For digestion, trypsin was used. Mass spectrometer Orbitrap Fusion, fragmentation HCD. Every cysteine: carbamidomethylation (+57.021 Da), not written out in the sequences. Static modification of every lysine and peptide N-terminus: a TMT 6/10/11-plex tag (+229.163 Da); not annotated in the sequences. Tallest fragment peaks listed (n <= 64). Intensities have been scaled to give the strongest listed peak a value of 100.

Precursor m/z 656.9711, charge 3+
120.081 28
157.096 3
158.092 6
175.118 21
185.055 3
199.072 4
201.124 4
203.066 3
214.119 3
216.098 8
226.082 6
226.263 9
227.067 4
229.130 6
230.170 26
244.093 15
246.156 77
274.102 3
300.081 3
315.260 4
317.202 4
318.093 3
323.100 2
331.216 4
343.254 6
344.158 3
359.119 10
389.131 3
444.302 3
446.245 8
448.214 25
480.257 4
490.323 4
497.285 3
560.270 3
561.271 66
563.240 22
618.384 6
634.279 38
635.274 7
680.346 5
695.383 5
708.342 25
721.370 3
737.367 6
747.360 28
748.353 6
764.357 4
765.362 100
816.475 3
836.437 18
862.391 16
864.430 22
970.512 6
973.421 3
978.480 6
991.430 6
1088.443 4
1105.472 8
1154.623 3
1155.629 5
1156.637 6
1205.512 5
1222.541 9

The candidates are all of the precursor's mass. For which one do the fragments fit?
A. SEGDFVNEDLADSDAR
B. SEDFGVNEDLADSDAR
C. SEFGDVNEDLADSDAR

Which one? B, SEDFGVNEDLADSDAR. Matched ions (b and y): 15 for A, 17 for B and 15 for C.

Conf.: very strong, 99%
Peak assignments: imm F at 120.081, int. GV at 157.096, y1-NH3 at 158.092, y1 at 175.118, int. DS-H2O at 185.055, int. DS at 203.066, int. VN at 214.119, y4-NH3²⁺ at 216.098, int. NE-H2O at 226.082, y2-NH3 at 229.130, tag ion at 230.170, int. NE at 244.093, y2 at 246.156, int. ADS at 274.102, int. DSD-H2O at 300.081, b1 at 317.202, int. DSD at 318.093, y3-NH3 at 344.158, int. NED at 359.119, int. ADSD at 389.131, b2 at 446.245, y4 at 448.214, b3 at 561.271, y5 at 563.240, y6 at 634.279, a4 at 680.346, b4 at 708.342, a5 at 737.367, y7 at 747.360, b5 at 765.362, a6 at 836.437, y8 at 862.391, b6 at 864.430, y9-H2O at 973.421, b7 at 978.480, y9 at 991.430, y10-NH3 at 1088.443, y10 at 1105.472, b9-NH3 at 1205.512, b9 at 1222.541